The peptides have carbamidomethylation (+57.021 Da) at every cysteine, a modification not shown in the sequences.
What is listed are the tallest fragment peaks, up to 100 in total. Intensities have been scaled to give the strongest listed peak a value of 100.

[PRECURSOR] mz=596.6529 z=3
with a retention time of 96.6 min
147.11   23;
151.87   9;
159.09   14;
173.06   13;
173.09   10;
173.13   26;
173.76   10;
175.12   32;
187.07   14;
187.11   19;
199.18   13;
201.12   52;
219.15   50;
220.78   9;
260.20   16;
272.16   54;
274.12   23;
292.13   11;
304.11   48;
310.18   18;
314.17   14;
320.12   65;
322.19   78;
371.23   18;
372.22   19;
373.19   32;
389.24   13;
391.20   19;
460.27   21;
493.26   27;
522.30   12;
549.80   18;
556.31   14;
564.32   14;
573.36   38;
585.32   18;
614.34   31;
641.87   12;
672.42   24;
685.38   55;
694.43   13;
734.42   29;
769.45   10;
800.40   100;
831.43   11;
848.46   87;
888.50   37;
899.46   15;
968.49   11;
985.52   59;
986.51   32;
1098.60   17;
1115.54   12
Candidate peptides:
1) GDFVSLALHNGLLEFR [0.99]
PTMs: none | Elemental formula: C82H126N22O23 | Monoisotopic mass: 1786.9366 Da | Precursor error: +0.1 ppm | Matched intensity: 44% | Precursor neutral mass: 1786.937 Da
Peak annotations:
175.12,y1
322.19,y2
564.32,y4
734.42,y6
848.46,y7
985.52,y8
493.26,y8(2+)
1098.60,y9
549.80,y9(2+)
585.32,y10(2+)
641.87,y11(2+)
685.38,y12(2+)
173.06,b2
320.12,b3
831.43,y7-17
968.49,y8-17
292.13,a3
272.16,int. SLA
371.23,int. VSLA

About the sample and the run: The biological source of the sample is Bos taurus. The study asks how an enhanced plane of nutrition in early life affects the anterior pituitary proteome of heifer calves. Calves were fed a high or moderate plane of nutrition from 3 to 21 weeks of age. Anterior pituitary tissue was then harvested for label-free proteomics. Recorded for this sample: material: anterior pituitary; treatment: high plane of nutrition; time: 21 weeks of age. Digestion enzyme: trypsin. Data were collected with HCD fragmentation on Q Exactive HF.